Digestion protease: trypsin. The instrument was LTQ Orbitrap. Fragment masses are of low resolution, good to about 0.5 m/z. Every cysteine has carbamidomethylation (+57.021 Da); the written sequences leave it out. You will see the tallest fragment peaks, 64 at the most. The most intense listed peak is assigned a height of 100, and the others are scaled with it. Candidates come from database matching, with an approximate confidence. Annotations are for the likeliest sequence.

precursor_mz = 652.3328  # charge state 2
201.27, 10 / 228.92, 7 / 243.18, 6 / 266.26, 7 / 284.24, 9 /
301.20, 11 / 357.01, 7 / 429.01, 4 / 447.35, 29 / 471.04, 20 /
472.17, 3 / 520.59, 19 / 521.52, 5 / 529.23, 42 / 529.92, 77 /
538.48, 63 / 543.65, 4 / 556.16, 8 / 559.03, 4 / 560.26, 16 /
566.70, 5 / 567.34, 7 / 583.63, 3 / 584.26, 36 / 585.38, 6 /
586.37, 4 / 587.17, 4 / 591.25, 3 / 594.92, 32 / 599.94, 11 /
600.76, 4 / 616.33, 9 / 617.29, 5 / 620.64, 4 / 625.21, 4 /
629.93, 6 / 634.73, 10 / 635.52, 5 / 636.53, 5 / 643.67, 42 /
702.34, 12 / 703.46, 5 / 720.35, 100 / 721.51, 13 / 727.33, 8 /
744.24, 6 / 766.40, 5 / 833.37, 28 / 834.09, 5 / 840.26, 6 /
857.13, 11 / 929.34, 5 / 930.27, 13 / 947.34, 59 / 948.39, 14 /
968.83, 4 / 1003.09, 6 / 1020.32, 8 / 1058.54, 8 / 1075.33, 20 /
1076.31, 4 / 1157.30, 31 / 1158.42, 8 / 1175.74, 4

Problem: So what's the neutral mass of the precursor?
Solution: 1302.651 Da, from (m/z − 1.00728) × 2.

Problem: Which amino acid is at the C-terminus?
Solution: Lysine [K].

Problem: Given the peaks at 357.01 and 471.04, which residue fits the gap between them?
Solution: The residue mass of asparagine (N) is 114.04, which matches the gap of 114.03.

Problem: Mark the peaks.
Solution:
mz,ion
284.24,y2
447.35,y3
560.26,y4
720.35,y5
833.37,y6
947.34,y7
1075.33,y8
538.48,y8²⁺
594.92,y9²⁺
228.92,b2
357.01,b3
471.04,b4
584.26,b5
744.24,b6
857.13,b7
1020.32,b8
1157.30,b9
930.27,y7-NH3
1058.54,y8-NH3
567.34,b5-NH3
727.33,b6-NH3
840.26,b7-NH3
201.27,a2
643.67,parent-H2O²⁺
472.17,b4 isotope
585.38,b5 isotope
721.51,y5 isotope
948.39,y7 isotope
1076.31,y8 isotope
1158.42,b9 isotope

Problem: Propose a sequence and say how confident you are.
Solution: DIQNICIYHK
Assignment confidence: 0.99

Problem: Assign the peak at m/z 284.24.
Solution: m/z 284.24 represents y2, namely the last 2 residues (HK), charge 1+.

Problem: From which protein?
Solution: C2 domain-containing protein (OsJ_24910, A3BLL8), residues 52 to 61; it is shared, with other genes numbering 1.

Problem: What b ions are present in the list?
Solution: b2, b3, b4, b5, b6, b7, b8 and b9.

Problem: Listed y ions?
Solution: y2, y3, y4, y5, y6, y7, y8 and y9.